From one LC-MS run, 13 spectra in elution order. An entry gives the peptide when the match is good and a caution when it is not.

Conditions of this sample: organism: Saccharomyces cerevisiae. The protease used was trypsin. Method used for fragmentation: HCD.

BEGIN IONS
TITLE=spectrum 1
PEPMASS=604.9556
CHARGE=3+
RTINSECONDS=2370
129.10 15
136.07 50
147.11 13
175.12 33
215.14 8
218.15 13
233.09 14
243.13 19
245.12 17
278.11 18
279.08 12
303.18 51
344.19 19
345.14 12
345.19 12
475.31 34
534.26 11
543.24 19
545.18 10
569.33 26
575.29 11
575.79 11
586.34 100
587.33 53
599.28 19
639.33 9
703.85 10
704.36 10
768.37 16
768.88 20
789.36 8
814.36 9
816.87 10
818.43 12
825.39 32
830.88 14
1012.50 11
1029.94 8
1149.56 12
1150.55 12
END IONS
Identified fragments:
* 147.11 = y1
* 218.15 = y2
* 345.19 = y6++
* 818.43 = y7
* 1012.50 = y9
* 1149.56 = y10
* 575.29 = y10++
* 639.33 = y11++
* 703.85 = y12++
* 768.37 = y13++
* 825.39 = y14++
* 278.11 = b2
* 129.10 = y1-H2O
* 816.87 = y14-NH3++
* 789.36 = b13-H2O++
* 599.28 = parent-NH3+++
* 136.07 = immonium Y
* 575.79 = y10++ iso1
Best hit: YNEEKHGHEELTQAK
How sure: 0.99
Precursor neutral mass: 1811.845 Da; Order not shown by the fragments: G7-H8, E10-Q13

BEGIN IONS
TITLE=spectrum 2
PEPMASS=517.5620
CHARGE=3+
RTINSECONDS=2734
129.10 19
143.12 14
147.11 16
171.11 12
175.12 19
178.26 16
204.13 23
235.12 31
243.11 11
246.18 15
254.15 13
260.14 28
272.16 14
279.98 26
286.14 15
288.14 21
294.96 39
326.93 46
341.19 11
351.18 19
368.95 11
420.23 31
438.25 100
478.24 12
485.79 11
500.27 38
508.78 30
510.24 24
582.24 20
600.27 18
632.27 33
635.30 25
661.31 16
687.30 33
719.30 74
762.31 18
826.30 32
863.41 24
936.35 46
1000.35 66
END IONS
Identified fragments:
* 147.11 = y1
* 204.13 = y2
* 341.19 = y3
* 438.25 = y4
* 510.24 = y8++
* 632.27 = y10++
* 719.30 = y11++
* 288.14 = b2
* 129.10 = y1-H2O
* 420.23 = y4-H2O
* 478.24 = y8-CH4SO++
* 600.27 = y10-CH4SO++
* 687.30 = y11-CH4SO++
* 260.14 = a2
* 582.24 = internal-DM[+15.9949]RY
Best hit: IC[+71.0371]EDM[+15.9949]RYDPHGK
How sure: 0.90
Precursor neutral mass: 1549.664 Da

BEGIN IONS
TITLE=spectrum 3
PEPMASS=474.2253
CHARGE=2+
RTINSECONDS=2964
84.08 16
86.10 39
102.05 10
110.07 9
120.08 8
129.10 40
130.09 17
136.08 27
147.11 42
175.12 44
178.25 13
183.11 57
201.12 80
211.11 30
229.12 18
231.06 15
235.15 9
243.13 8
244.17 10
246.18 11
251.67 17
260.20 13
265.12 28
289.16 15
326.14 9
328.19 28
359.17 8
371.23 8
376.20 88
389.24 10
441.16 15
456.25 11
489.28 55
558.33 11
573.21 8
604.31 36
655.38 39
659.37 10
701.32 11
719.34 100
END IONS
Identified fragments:
* 175.12 = y1
* 289.16 = y2
* 376.20 = y3
* 489.28 = y4
* 604.31 = y5
* 719.34 = y6
* 229.12 = b2
* 359.17 = y3-NH3
* 701.32 = y6-H2O
* 211.11 = b2-H2O
* 326.14 = b3-H2O
* 441.16 = b4-H2O
* 102.05 = a1
* 201.12 = a2
* 231.06 = internal-DD
* 86.10 = immonium L/I
Best hit: EVDDLSNR
How sure: 0.99
Precursor neutral mass: 946.436 Da; Order not shown by the fragments: E1-V2

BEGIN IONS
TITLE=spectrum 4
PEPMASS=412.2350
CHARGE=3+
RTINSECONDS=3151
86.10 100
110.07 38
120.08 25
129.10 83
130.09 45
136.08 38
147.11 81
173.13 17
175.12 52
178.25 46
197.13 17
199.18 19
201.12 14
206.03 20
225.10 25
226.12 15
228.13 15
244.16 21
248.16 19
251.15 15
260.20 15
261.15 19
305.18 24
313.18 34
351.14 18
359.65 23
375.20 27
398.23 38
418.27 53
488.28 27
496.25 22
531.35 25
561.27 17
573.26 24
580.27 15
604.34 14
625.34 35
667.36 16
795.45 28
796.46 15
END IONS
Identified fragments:
* 147.11 = y1
* 248.16 = y2
* 305.18 = y3
* 418.27 = y4
* 531.35 = y5
* 225.10 = b2
* 129.10 = y1-H2O
* 130.09 = y1-NH3
* 201.12 = y4-NH3++
* 573.26 = b5-H2O
* 86.10 = immonium L/I
* 110.07 = immonium H
Best hit: SHHQTILLGTK
How sure: 0.99
Precursor neutral mass: 1233.683 Da; Order not shown by the fragments: S1-H2, H3-I6

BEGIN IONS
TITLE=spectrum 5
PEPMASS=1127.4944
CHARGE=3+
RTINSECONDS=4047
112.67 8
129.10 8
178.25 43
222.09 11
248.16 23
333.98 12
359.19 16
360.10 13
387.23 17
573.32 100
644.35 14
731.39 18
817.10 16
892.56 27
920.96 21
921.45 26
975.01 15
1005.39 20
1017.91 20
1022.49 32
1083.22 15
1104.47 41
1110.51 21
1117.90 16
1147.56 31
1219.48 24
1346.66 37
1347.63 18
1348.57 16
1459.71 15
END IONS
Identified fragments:
* 248.16 = y2
* 573.32 = y5
* 644.35 = y6
* 731.39 = y7
* 1147.56 = y11
* 1346.66 = y13
* 1459.71 = y14
* 1005.39 = b8
* 1104.47 = b9
* 1219.48 = b10
* 1017.91 = b17++
* 129.10 = y1-H2O
* 359.19 = y3-H2O
* 360.10 = internal-DED
Best hit: [Acetyl]-SNEVDRM[Oxidation]DVDEDESQNIAQSSNQSAPVETK
How sure: 0.90
Precursor neutral mass: 3379.461 Da; Order not shown by the fragments: S1-D8, E11-N16, A18-Q19, S20-Q23, P26-E28, T29-K30

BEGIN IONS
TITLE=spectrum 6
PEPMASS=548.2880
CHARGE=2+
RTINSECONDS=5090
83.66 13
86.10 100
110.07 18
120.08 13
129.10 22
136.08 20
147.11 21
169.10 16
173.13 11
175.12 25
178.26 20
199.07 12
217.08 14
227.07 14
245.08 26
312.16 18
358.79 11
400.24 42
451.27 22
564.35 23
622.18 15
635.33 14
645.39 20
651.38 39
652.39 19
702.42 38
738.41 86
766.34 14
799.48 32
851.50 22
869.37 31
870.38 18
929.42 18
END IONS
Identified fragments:
* 175.12 = y1
* 451.27 = y3
* 564.35 = y4
* 651.38 = y5
* 738.41 = y6
* 851.50 = y7
* 245.08 = b2
* 227.07 = b2-H2O
* 217.08 = a2
* 86.10 = immonium L/I
* 136.08 = immonium Y
Best hit: EDISSLYLR
How sure: 0.99
Precursor neutral mass: 1094.561 Da; Order not shown by the fragments: E1-D2, Y7-L8

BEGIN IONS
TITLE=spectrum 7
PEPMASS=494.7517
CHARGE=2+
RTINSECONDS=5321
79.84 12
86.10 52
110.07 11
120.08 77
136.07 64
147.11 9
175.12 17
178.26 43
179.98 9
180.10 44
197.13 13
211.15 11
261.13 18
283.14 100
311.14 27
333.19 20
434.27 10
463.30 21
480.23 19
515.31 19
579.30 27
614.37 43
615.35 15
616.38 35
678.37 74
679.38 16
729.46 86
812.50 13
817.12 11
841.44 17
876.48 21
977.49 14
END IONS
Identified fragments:
* 147.11 = y1
* 333.19 = y2
* 480.23 = y3
* 579.30 = y4
* 678.37 = y5
* 841.44 = y6
* 311.14 = b2
* 614.37 = y5-CH4SO
* 283.14 = a2
* 120.08 = immonium F
* 136.07 = immonium Y
Best hit: FYVVM[Oxidation]WK
How sure: 0.99
Precursor neutral mass: 987.489 Da; Order not shown by the fragments: none

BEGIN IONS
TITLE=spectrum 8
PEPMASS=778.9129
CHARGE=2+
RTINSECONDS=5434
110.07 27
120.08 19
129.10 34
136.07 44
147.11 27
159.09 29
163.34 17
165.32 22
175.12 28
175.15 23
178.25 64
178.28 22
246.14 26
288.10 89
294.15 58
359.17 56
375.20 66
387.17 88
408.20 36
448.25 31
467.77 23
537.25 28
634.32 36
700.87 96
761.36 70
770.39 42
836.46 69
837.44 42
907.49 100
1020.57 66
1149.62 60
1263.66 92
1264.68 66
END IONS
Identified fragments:
* 175.12 = y1
* 836.46 = y7
* 907.49 = y8
* 1020.57 = y9
* 1149.62 = y10
* 1263.66 = y11
* 700.87 = y12++
* 294.15 = b3
* 408.20 = b4
* 129.10 = a2
* 770.39 = parent-NH3++
* 375.20 = internal-NLF
* 110.07 = immonium H
* 120.08 = immonium F
Best hit: VGHNELASLNLFSR
How sure: 0.90
Precursor neutral mass: 1555.811 Da; Order not shown by the fragments: V1-G2, S8-S13

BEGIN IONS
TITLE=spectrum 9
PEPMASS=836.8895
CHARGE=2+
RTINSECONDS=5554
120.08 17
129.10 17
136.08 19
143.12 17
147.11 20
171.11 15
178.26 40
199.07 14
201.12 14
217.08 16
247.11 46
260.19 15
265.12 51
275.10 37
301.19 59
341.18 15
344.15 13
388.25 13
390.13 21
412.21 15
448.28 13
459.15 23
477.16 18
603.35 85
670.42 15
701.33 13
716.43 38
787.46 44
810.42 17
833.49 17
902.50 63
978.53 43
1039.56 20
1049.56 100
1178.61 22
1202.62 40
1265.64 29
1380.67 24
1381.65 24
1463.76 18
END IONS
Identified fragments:
* 147.11 = y1
* 260.19 = y2
* 388.25 = y3
* 603.35 = y5
* 716.43 = y6
* 787.46 = y7
* 902.50 = y8
* 1049.56 = y9
* 1178.61 = y10
* 1265.64 = y11
* 1380.67 = y12
* 129.10 = y1-H2O
* 275.10 = b2-H2O
* 390.13 = b3-H2O
* 477.16 = b4-H2O
* 265.12 = a2
* 199.07 = internal-SE-H2O
* 201.12 = internal-IS
* 217.08 = internal-SE
* 344.15 = internal-SQQ
* 120.08 = immonium F
* 136.08 = immonium Y
Best hit: EYDSEFDAISQQLK
How sure: 0.99
Precursor neutral mass: 1671.764 Da; Order not shown by the fragments: E1-Y2, S10-Q11

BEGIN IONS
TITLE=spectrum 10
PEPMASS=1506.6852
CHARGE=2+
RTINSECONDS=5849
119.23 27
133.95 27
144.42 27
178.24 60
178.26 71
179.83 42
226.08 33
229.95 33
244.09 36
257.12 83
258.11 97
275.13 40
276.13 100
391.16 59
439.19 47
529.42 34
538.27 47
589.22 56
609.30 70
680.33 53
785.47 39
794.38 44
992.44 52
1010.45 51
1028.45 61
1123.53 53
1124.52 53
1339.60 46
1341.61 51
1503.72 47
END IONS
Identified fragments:
* 275.13 = y2
* 439.19 = b4
* 538.27 = b5
* 609.30 = b6
* 680.33 = b7
* 794.38 = b8
* 1010.45 = b10
* 1123.53 = b11
* 1339.60 = b13
* 257.12 = y2-H2O
* 258.11 = y2-NH3
* 992.44 = b10-H2O
Best hit: VSDHVAANDTITDYGNQAIQYANEFQQ
How sure: 0.90
Precursor neutral mass: 3011.356 Da; Order not shown by the fragments: V1-H4, D9-T10, T12-D13, Y14-F25

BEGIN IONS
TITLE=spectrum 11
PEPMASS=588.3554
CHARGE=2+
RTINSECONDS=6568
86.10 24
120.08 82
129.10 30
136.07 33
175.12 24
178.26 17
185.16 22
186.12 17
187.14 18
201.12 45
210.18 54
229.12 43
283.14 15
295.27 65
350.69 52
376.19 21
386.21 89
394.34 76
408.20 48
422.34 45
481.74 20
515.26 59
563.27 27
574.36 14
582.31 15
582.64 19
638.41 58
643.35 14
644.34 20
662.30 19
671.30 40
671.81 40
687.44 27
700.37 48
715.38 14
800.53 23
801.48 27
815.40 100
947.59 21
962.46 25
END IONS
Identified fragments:
* 574.36 = y5
* 687.44 = y6
* 800.53 = y7
* 947.59 = y8
* 229.12 = b2
* 376.19 = b3
* 129.10 = y1-H2O
* 201.12 = a2
* 86.10 = immonium L/I
* 120.08 = immonium F
Best hit: DLFLLSNIIK
How sure: 0.90
Precursor neutral mass: 1174.696 Da; Order not shown by the fragments: D1-L2, S6-K10

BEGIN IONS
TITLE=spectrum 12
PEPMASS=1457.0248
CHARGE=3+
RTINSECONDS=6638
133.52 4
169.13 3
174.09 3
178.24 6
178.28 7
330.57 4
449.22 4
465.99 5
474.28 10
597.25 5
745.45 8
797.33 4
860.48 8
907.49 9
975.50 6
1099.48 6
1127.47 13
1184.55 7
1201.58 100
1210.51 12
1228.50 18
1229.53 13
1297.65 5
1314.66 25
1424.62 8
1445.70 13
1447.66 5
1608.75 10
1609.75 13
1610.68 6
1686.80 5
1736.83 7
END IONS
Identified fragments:
* 474.28 = y3
* 745.45 = y6
* 860.48 = y7
* 975.50 = y8
* 1201.58 = y10
* 1314.66 = y11
* 1445.70 = y12
* 1608.75 = y13
* 1736.83 = y14
* 797.33 = b7
* 1127.47 = b10
* 1228.50 = b11
* 1424.62 = b13
* 1686.80 = b15
* 1184.55 = y10-NH3
* 1297.65 = y11-NH3
* 1210.51 = b11-H2O
* 1099.48 = a10
* 1609.75 = y13 iso1
Best hit: ETVHESNSGWTPVYVTDNLATMSIQYMLPEDDSAIIWR
How sure: 0.90
Precursor neutral mass: 4368.053 Da; Order not shown by the fragments: E1-N7, S8-W10, P12-V13, Y14-V15, T16-I24, P29-E30, S33-I35, I36-R38

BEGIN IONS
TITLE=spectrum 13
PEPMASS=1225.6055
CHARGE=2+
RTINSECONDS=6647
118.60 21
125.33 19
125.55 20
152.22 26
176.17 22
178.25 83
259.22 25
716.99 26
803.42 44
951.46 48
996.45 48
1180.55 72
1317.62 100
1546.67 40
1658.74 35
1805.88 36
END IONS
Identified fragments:
* 996.45 = y8
* 1180.55 = y10
* 1317.62 = y11
* 1805.88 = y15
* 951.46 = y16-NH3++
Best hit: MTVAELFLDIHAIYEEQQGSR
How sure: 0.60
Precursor neutral mass: 2449.196 Da